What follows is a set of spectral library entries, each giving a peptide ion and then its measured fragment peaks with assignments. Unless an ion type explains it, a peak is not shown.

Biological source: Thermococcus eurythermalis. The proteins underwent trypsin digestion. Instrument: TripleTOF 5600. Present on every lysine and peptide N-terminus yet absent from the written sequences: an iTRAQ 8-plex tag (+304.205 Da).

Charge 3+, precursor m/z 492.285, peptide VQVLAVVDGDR
175.12 = 39 y1, 347.17 = 40 y3, 376.29 = 10 a1, 404.28 = 100 b1
445.17 = 11 y4-NH3, 532.34 = 69 b2, 561.26 = 9 y5, 631.40 = 29 b3
660.32 = 20 y6, 744.49 = 9 b4, 844.46 = 9 y8
Estimated probability: 99%